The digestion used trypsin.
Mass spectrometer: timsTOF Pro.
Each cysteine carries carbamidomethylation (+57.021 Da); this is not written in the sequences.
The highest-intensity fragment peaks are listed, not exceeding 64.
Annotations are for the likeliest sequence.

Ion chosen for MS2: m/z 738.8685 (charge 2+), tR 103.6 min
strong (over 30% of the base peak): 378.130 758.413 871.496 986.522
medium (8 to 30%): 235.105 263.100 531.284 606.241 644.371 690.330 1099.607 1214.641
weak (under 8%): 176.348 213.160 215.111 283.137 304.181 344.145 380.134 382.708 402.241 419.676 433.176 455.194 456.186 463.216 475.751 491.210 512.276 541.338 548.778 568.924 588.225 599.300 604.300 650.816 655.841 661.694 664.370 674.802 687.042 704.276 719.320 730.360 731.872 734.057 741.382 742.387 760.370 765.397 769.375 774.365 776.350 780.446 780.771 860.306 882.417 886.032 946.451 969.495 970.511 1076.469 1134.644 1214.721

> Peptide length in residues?
13 residues long.

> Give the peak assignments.
402.24 (y4), 531.28 (y5), 644.37 (y6), 758.41 (y7), 871.50 (y8), 986.52 (y9), 1099.61 (y10), 1214.64 (y11), 263.10 (b2), 378.13 (b3), 491.21 (b4), 606.24 (b5), 719.32 (b6), 946.45 (b8), 215.11 (y2-NH3), 741.38 (y7-NH3), 969.50 (y9-NH3), 599.30 (y11-NH3²⁺), 588.23 (b5-H2O), 235.11 (a2), 463.22 (a4), 730.36 (p-NH3²⁺), 344.15 (DLD internal)

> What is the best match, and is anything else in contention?
DFDLDINLEVAGR
How sure: 99%

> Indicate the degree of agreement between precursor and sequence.
m/z calculated: 738.8701. Resulting error: -2.1 ppm.

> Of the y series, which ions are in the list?
y4, y5, y6, y7, y8, y9, y10 and y11.

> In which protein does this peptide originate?
Complement C3 (LOC106595495, A0A1S3QRL5, Salmo salar), residues 1290 to 1302; it is shared, with other genes numbering 4.